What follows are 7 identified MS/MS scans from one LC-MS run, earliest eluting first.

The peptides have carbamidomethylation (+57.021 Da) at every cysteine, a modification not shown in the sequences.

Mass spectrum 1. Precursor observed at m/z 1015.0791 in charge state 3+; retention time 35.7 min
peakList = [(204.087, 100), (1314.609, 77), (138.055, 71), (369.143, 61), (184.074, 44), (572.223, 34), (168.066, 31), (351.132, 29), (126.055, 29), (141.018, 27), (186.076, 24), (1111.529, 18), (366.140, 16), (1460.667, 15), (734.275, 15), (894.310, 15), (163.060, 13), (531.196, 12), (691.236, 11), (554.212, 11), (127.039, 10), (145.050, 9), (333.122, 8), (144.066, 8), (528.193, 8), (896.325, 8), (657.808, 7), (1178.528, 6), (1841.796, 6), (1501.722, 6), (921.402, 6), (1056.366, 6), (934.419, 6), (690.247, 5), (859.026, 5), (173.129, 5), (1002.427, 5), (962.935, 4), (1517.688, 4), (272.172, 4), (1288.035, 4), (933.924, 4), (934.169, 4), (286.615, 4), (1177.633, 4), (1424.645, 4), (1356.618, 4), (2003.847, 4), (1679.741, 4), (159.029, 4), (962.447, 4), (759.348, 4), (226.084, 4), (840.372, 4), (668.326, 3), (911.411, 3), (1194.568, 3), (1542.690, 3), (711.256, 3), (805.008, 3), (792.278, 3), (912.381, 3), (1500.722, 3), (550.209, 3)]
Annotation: {"138.06": "HexNAc fragment oxonium", "144.07": "HexNAc fragment oxonium", "168.07": "HexNAc-2H2O oxonium", "173.13": "a2+", "186.08": "HexNAc-H2O oxonium", "204.09": "HexNAc oxonium", "366.14": "HexHexNAc oxonium", "528.19": "Hex2HexNAc oxonium", "657.81": "Y1++", "668.33": "y5+", "759.35": "Y2++", "840.37": "Y3++", "911.41": "y7+", "921.40": "Y4++", "1002.43": "Y5++", "1111.53": "Y0+", "1314.61": "Y1+", "1460.67": "Y1+Fuc+", "1517.69": "Y2+", "1679.74": "Y3+", "1841.80": "Y4+", "2003.85": "Y5+"}
Suggested sequence: SIN(+1930.69)ETQEYK selected as M+1
Estimated confidence: 90%
Matched intensity: 49%

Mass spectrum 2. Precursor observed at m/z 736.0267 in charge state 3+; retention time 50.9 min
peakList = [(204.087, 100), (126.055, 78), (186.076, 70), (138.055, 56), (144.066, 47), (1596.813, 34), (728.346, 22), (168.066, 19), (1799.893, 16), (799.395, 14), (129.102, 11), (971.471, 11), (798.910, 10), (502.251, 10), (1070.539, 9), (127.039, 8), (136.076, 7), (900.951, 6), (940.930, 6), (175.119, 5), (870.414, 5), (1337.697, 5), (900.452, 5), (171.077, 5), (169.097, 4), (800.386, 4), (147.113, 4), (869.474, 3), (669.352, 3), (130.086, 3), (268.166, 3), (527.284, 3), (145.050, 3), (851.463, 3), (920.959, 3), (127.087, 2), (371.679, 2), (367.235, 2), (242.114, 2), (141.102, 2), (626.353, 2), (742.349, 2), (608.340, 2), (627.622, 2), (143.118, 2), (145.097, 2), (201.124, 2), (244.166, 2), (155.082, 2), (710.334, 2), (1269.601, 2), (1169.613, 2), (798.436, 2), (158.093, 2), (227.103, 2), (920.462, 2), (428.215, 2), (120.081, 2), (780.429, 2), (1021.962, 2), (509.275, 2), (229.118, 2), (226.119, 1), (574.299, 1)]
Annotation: {"129.10": "y1-H2O+", "130.09": "y1-NH3+", "138.06": "HexNAc fragment oxonium", "141.10": "internal-AP-CO", "144.07": "HexNAc fragment oxonium", "147.11": "y1+", "168.07": "HexNAc-2H2O oxonium", "169.10": "internal-AP", "171.08": "b2-H2O+", "186.08": "HexNAc-H2O oxonium", "201.12": "internal-VT", "204.09": "HexNAc oxonium", "227.10": "internal-PE", "242.11": "b3-H2O+", "268.17": "internal-PAV", "367.24": "internal-PAVV", "428.22": "b5+", "502.25": "y4+", "509.28": "b6-H2O+", "527.28": "b6+", "608.34": "b7-H2O+", "626.35": "b7+", "669.35": "y13++", "710.33": "y6-H2O+", "728.35": "y6+", "780.43": "b9-H2O+", "798.44": "b9+", "798.91": "Y0++", "851.46": "b10-H2O+", "869.47": "b10+", "870.41": "y8+", "900.45": "Y1++", "900.95": "Y1++ 13C", "971.47": "y9+", "1070.54": "y10+", "1169.61": "y11+", "1337.70": "y13+", "1596.81": "Y0+", "1799.89": "Y1+"}
Suggested sequence: TSAPAVVTAAPEPEEK plus O-linked sugar of composition HexNAc3 (+609.238 Da), site not determined
Estimated confidence: 90%

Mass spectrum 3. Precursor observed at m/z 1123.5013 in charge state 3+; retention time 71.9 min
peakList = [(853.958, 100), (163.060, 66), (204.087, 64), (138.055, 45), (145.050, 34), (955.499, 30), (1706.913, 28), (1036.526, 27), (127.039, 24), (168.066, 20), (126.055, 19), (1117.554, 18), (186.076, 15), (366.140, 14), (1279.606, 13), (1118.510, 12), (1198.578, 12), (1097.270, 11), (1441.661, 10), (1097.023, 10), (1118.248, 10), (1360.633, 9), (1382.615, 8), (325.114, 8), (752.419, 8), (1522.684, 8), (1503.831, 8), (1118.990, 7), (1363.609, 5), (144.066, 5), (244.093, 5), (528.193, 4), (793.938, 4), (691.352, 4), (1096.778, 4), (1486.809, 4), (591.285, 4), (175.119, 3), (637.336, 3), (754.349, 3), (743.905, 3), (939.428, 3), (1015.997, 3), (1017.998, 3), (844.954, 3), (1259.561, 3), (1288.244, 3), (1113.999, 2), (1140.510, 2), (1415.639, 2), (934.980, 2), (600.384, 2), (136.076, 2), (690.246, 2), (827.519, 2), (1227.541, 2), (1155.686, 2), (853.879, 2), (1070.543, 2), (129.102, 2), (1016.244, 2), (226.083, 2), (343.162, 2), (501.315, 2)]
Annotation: {"129.10": "y1-H2O+", "136.08": "Imm-Y", "138.06": "HexNAc fragment oxonium", "144.07": "HexNAc fragment oxonium", "168.07": "HexNAc-2H2O oxonium", "186.08": "HexNAc-H2O oxonium", "204.09": "HexNAc oxonium", "366.14": "HexHexNAc oxonium", "501.32": "y4+", "528.19": "Hex2HexNAc oxonium", "600.38": "y5+", "637.34": "Y2+++", "691.35": "Y3+++", "752.42": "Y0++", "827.52": "y7+", "853.96": "Y1++", "955.50": "Y2++", "1036.53": "Y3++", "1117.55": "Y4++", "1155.69": "y10+", "1198.58": "Y5++", "1503.83": "Y0+", "1706.91": "Y1+"}
Suggested sequence: ANYTNLQVVTRPK with an N-glycan of about 1865 Da, composition not settled
Estimated confidence: 90%

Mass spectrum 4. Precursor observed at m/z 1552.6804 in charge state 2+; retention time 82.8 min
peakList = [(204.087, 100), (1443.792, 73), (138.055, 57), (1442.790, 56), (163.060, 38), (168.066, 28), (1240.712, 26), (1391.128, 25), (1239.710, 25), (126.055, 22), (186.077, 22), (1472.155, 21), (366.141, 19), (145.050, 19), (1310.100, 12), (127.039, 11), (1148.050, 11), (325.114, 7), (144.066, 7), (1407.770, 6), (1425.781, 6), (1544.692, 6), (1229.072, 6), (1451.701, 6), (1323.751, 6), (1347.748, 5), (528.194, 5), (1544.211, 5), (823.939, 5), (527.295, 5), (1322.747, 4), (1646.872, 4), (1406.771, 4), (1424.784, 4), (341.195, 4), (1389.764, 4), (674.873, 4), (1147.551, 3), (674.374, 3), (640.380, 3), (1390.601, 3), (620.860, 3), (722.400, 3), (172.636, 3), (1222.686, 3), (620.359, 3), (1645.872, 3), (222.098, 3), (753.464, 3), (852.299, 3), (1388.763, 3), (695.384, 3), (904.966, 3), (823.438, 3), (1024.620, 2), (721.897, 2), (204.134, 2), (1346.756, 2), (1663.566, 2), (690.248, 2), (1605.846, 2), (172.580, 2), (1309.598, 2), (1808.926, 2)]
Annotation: {"138.06": "HexNAc fragment oxonium", "144.07": "HexNAc fragment oxonium", "168.07": "HexNAc-2H2O oxonium", "186.08": "HexNAc-H2O oxonium", "204.09": "HexNAc oxonium", "204.13": "y2+", "341.20": "y3+", "366.14": "HexHexNAc oxonium", "527.30": "y5+", "528.19": "Hex2HexNAc oxonium", "620.36": "Y0++", "620.86": "Y0++ 13C", "640.38": "y6+", "721.90": "Y1++", "722.40": "Y1++ 13C", "753.46": "y7+", "823.44": "Y2++", "823.94": "Y2++ 13C", "1024.62": "y10+", "1239.71": "Y0+", "1240.71": "Y0+ 13C", "1442.79": "Y1+", "1443.79": "Y1+ 13C", "1645.87": "Y2+", "1646.87": "Y2+ 13C"}
Suggested sequence: N(+1864.63)TTGLLLSVHGK
Estimated confidence: 90%
Matched intensity: 63%

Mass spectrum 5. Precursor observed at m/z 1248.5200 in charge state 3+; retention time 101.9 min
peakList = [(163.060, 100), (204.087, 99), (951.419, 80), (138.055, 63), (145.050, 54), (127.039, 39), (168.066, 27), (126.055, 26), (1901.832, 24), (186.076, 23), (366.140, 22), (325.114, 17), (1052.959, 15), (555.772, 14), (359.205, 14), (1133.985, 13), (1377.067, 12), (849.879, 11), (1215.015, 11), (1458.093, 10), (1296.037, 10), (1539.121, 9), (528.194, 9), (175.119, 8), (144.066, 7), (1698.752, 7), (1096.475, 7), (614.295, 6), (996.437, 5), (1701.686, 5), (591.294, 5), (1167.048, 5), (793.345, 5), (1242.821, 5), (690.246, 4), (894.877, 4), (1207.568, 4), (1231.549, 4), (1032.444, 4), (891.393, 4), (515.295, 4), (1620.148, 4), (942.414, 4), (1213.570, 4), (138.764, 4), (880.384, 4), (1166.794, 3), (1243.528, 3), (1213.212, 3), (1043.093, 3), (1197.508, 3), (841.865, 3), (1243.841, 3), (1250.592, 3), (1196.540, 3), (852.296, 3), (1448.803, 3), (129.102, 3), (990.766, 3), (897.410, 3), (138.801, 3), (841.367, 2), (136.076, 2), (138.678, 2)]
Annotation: {"138.06": "HexNAc fragment oxonium", "144.07": "HexNAc fragment oxonium", "168.07": "HexNAc-2H2O oxonium", "175.12": "y1+", "186.08": "HexNAc-H2O oxonium", "204.09": "HexNAc oxonium", "359.21": "y3+", "366.14": "HexHexNAc oxonium", "528.19": "Hex2HexNAc oxonium", "591.29": "y5+", "793.35": "y7+", "849.88": "Y0++", "880.38": "y8+", "951.42": "Y1++", "1052.96": "Y2++", "1133.99": "Y3++", "1215.02": "Y4++", "1296.04": "Y5++", "1698.75": "Y0+", "1901.83": "Y1+"}
Suggested sequence: IPTDMFNSSDTMPSR plus an N-glycan near 2044 Da; its composition is open, taking the precursor as the M+1 isotope peak
Estimated confidence: 90%

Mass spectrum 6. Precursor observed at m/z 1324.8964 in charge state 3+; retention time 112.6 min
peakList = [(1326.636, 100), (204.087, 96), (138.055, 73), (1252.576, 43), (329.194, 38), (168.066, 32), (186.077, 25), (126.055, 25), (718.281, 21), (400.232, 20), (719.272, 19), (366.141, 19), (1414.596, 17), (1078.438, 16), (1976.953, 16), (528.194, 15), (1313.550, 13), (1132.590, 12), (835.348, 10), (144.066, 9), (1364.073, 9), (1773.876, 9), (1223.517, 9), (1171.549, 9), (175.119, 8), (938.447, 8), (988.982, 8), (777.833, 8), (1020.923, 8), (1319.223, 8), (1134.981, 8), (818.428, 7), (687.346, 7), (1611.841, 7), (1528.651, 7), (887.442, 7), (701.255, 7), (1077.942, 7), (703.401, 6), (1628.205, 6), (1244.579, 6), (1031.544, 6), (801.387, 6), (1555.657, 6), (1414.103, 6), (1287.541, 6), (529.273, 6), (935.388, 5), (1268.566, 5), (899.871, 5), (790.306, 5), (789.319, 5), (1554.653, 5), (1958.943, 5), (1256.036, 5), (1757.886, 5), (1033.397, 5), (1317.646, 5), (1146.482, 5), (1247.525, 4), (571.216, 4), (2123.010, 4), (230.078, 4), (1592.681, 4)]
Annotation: {"138.06": "HexNAc fragment oxonium", "144.07": "HexNAc fragment oxonium", "168.07": "HexNAc-2H2O oxonium", "186.08": "HexNAc-H2O oxonium", "204.09": "HexNAc oxonium", "366.14": "HexHexNAc oxonium", "528.19": "Hex2HexNAc oxonium", "703.40": "y7+", "801.39": "y8-NH3+", "818.43": "y8+", "887.44": "Y0++", "938.45": "b9-H2O+", "988.98": "Y1++", "1031.54": "y10+", "1132.59": "y11+", "1171.55": "Y3++", "1252.58": "Y4++", "1773.88": "Y0+", "1976.95": "Y1+"}
Suggested sequence: EGPMNLTNVDGSEAVLK carrying about 2199 Da of N-glycan of unsettled composition
Estimated confidence: 90%

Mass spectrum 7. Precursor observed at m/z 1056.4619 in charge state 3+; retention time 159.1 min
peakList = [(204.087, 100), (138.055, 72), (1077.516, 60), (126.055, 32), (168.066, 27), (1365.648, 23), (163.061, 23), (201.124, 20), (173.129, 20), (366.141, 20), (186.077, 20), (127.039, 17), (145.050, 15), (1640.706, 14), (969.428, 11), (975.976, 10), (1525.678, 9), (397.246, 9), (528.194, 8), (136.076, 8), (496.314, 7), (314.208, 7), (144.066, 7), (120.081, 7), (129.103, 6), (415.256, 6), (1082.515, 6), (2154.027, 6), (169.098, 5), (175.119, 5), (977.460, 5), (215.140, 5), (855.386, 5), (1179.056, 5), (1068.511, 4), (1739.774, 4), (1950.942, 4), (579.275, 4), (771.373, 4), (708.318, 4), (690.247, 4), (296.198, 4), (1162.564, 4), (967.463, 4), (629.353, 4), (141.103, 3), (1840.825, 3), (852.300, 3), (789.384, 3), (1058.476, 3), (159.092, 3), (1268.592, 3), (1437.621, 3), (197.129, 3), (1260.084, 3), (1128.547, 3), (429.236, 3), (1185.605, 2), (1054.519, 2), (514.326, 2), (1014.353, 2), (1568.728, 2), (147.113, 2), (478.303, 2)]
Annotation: {"120.08": "Imm-F", "138.06": "HexNAc fragment oxonium", "144.07": "HexNAc fragment oxonium", "159.09": "Imm-W", "168.07": "HexNAc-2H2O oxonium", "173.13": "a2+", "175.12": "y1+", "186.08": "HexNAc-H2O oxonium", "197.13": "internal-LT-H2O", "201.12": "b2+", "204.09": "HexNAc oxonium", "215.14": "internal-LT", "296.20": "b3-H2O+", "314.21": "b3+", "366.14": "HexHexNAc oxonium", "397.25": "b4-H2O+", "415.26": "b4+", "429.24": "internal-LTVD", "496.31": "b5-H2O+", "514.33": "b5+", "528.19": "Hex2HexNAc oxonium", "629.35": "b6+", "771.37": "b7-H2O+", "789.38": "b7+", "975.98": "Y0++", "1077.52": "Y1++", "1162.56": "y9+", "1179.06": "Y2++", "1185.61": "b10+", "1260.08": "Y3++", "1437.62": "y11+", "1950.94": "Y0+", "2154.03": "Y1+"}
Suggested sequence: TVLTVDCPWLNFESN(+1216.42)R
Estimated confidence: 90%
Matched intensity: 67%

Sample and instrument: The analysed material came from Bombyx mori. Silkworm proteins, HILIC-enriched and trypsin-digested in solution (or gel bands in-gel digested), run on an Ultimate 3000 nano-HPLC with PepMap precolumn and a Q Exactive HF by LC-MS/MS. Sample conditions: extract: HILIC glycopeptide enrichment, trypsin in-solution digest. The proteins underwent trypsin digestion. The spectra come from Q Exactive HF, and fragmentation was by HCD.